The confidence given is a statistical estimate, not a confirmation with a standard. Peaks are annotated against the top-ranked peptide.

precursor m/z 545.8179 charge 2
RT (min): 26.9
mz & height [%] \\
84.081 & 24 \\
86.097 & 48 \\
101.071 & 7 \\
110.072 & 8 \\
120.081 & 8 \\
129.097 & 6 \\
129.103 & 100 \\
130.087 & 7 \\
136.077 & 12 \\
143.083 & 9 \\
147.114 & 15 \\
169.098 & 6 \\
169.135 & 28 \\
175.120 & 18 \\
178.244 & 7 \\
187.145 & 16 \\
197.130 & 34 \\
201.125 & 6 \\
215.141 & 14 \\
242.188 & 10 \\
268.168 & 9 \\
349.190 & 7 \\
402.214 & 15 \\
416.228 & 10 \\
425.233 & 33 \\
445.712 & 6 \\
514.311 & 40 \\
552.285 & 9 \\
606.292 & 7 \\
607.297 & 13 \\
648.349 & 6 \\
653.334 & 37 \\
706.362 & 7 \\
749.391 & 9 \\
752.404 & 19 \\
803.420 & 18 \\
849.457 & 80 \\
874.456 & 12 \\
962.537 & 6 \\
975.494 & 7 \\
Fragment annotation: 175.120 is y1 +R; 552.285 is y4 +TM[Dioxidation]L; 653.334 is y5 +T; 752.404 is y6 +V; 849.457 is y7 +P; 425.233 is y7 2+; 962.537 is y8 +L; 242.188 is b2 +KL; 416.228 is y7-H2O 2+; 169.135 is int. PV-CO; 197.130 is int. PV; 201.125 is int. VT; 84.081 is immonium K-NH3; 86.097 is immonium L/I
What it could be:
#1 KLPVTTM[Dioxidation]LR [probable, 85%]
Mods: dioxidation on M7; Elemental formula: C47H87N13O14S; Calculated monoisotopic mass: 1089.6216 Da; Precursor mass error: -0.3 ppm; Matched intensity: 50%; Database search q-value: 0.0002; Organism: Prevotella intermedia; Residues whose order the peaks leave open: T6-L8

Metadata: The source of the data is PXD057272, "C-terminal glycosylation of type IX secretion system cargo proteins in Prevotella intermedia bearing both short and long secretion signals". The sample was sourced from Prevotella intermedia ATCC 25611 = DSM 20706. For digestion, trypsin was used. The measurements were made on Orbitrap Fusion Lumos.